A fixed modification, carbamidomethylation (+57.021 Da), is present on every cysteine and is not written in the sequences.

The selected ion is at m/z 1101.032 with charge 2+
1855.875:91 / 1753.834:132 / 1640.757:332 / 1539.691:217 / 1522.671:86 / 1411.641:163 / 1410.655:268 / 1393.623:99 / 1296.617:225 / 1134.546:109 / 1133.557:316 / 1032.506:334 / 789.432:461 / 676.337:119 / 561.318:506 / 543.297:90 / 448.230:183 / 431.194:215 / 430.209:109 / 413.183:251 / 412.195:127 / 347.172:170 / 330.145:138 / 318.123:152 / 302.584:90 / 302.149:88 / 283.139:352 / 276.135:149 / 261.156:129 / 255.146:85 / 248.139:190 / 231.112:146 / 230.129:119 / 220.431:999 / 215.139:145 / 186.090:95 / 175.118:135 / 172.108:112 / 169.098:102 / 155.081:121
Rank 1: QFATLTENYTGADIDILCR
Confidence: high, 99%
Alternatives: n/a
PTMs: only the fixed ones; Molecular formula: C95H149N25O33S; Explained intensity: 60%; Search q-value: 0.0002; Protein's organism: Plasmodium falciparum; Observed mass: 2200.049 Da
Ion assignments: y1 at 175.118, TL internal at 215.139, a2 at 248.139, b2 at 276.135, y2-NH3 at 318.123, b3-NH3 at 330.145, b3 at 347.172, b4-H2O at 430.209, b4-NH3 at 431.194, y3 at 448.230, b5-H2O at 543.297, y4 at 561.318, y5 at 676.337, y6 at 789.432, y9 at 1032.506, y10 at 1133.557, y11 at 1296.617, y12-NH3 at 1393.623, y12 at 1410.655, y13-NH3 at 1522.671, y13 at 1539.691, b15 at 1640.757, b16 at 1753.834

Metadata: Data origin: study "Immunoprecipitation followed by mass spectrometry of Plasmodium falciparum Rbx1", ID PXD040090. The sample was taken from Plasmodium falciparum 3D7. Sample conditions: genotype: episomal PfRbx1-myc expression; treatment: Myc-Trap immunoprecipitation; extract: anti-Myc immunoprecipitate eluate. The protease here was trypsin. Acquired on Q Exactive HF with HCD.